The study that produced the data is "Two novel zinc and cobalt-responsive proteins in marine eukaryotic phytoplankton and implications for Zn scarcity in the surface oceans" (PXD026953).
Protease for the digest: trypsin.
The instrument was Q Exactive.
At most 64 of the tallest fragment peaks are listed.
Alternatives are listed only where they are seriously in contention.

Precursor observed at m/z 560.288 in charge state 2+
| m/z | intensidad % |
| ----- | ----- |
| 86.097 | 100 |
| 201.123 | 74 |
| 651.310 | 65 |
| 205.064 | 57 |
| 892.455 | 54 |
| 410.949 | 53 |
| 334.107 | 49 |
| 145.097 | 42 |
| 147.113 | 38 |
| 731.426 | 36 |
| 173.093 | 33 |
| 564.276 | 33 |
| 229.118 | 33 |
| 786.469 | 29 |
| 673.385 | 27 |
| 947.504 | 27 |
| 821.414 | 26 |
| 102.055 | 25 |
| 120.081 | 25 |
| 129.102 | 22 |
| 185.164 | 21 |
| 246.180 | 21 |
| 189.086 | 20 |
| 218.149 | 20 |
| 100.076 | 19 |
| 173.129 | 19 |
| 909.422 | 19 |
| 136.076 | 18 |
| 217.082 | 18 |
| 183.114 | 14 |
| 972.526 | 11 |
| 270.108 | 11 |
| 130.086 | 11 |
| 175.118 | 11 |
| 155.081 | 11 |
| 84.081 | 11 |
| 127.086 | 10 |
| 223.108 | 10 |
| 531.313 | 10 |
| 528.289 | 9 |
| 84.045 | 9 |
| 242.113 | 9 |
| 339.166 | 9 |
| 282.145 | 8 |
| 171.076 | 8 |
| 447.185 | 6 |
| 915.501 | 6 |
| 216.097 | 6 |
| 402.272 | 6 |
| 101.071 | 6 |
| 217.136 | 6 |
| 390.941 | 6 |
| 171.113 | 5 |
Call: M(ox)GELLGQEVK
Chance of being right: 0.99
Other contenders: n/a
PTMs: oxidation on M1
Calculated mass: 1118.5642 Da
Intensity explained: 36%
Backbone bonds with an ion: 6 of 9
Annotation:
imm E-H2O 84.045
imm K-NH3 84.081
imm L/I 86.097
imm Q 101.071
imm E 102.055
y_1-H2O 129.102
y_1-NH3 130.086
y_1 147.113
b_2 205.064
y_2 246.180
b_3-CH4SO 270.108
b_3 334.107
b_4 447.185
p-CH4SO++ 528.289
y_6 673.385
y_7 786.469
y_8 915.501
y_9 972.526